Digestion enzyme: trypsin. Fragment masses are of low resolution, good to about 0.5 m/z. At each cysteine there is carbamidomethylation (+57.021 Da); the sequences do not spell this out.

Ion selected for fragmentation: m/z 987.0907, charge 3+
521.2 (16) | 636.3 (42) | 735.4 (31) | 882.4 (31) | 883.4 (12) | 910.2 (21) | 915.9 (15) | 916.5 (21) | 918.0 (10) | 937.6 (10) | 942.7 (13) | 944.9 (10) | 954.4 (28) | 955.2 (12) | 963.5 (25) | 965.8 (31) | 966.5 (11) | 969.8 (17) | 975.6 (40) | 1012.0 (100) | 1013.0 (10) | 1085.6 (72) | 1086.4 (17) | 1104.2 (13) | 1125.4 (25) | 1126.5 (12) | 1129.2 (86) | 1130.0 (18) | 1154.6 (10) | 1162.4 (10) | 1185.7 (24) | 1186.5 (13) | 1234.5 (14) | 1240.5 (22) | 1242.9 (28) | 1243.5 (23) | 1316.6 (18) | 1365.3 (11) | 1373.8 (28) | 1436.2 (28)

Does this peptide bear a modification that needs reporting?
Yes. To report: oxidation on M4.

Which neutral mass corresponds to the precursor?
2958.250 Da, obtained as 3 × (m/z − 1.00728).

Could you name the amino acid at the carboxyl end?
Arginine (R).

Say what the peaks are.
{"y17++": 1012.0, "y19++": 1129.2, "y18++": 1085.6, "y6": 636.3, "y8": 882.4, "b16-H2O++": 965.8, "y7": 735.4, "y23++": 1373.8, "y21++": 1242.9, "y24+++ or y16-H2O++": 954.4, "y10": 1125.4, "y16++": 963.5, "y20++": 1185.7, "y11": 1240.5, "y22++": 1316.6, "y5": 521.2, "b18-H2O++": 1104.2, "y8 13C": 883.4, "y10 13C": 1126.5, "b19++": 1162.4, "b15++": 918.0}

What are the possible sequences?
  VNNM(ox)DLSFPHQCFIDNEFVDSSDGR | 99%